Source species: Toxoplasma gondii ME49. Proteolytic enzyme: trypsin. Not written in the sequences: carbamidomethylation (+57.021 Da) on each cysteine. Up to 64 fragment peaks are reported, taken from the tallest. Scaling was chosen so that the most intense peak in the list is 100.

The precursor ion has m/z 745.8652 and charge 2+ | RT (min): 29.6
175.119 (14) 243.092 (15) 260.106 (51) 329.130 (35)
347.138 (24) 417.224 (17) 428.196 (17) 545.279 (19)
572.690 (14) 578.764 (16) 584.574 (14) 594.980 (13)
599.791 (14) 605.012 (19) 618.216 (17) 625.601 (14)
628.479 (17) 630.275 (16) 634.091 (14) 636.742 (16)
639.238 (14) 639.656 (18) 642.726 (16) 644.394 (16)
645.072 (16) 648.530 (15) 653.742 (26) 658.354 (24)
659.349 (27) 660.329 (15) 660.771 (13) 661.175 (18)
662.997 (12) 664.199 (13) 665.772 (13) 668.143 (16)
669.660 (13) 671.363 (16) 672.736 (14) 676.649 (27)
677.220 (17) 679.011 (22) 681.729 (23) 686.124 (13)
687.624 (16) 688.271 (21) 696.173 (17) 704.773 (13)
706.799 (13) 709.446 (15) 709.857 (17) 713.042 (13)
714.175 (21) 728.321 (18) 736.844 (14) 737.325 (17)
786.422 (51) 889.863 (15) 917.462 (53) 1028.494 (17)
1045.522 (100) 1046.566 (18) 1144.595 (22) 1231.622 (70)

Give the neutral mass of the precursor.
M = (m/z − 1.00728) × 2 = 1489.716 Da.

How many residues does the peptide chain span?
12 residues in total.

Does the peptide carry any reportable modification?
No modifications to list.

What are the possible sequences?
MQSVQMQLQNQR (confidence 99%)

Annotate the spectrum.
- 175.12: y1+
- 417.22: y3+
- 545.28: y4+
- 786.42: y6+
- 917.46: y7+
- 1045.52: y8+
- 1144.60: y9+
- 1231.62: y10+
- 260.11: b2+
- 347.14: b3+
- 1028.49: y8-NH3+
- 329.13: b3-H2O+
- 428.20: b4-H2O+

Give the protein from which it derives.
Uncharacterized protein (TGME49_203980, S8GE08), residues 1587 to 1598.

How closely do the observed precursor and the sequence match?
The error is +1.9 ppm, given a calculated m/z of 745.8638.

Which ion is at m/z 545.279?
m/z: 545.279 | Ion: y4+ | Description: the last 4 residues (QNQR), charge 1+

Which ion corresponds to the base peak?
The ion y8+ gives the peak at m/z 1045.522; it corresponds to the last 8 residues (QMQLQNQR), charge 1+.